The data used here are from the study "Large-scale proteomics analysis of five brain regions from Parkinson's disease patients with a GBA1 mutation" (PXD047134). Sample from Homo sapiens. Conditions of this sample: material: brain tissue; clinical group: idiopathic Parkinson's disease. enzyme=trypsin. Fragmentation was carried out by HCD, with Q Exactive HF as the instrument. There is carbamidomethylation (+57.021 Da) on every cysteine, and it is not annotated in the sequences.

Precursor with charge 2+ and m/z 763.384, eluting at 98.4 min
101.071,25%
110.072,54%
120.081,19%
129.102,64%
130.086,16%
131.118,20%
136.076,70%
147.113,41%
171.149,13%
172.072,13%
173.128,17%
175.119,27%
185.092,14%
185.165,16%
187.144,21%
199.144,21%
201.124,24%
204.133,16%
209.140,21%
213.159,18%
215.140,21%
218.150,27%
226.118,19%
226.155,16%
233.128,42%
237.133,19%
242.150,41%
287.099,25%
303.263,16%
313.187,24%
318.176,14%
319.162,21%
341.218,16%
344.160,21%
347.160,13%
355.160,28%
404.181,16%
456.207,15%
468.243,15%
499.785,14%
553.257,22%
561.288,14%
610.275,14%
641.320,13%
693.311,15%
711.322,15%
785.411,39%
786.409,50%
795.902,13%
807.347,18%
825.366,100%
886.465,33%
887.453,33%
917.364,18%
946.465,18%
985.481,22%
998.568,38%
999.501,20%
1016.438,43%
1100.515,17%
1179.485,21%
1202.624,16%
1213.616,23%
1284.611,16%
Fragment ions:
ion	m/z
y_1 +K	147.113
y_5	641.320
y_8 +TGW	985.481
y_9 +D	1100.515
y_11 +AL	1284.611
b_2 +LQ	242.150
b_3 +A	313.187
y_1-H2O	129.102
y_1-NH3	130.086
imm(Q)	101.071
imm(H)	110.072
Best hit: LQALDTGWN[Deamidated]ELHK (prob. 0.85); anything else (prob. 0.15)
PTMs: deamidation on N9
Monoisotopic mass: 1524.7573 Da
Explained intensity: 21%
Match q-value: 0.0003
Protein match: Spectrin beta chain, non-erythrocytic 1 (SPTBN1, Q01082)
Protein's organism: Homo sapiens
Observed mass: 1524.753 Da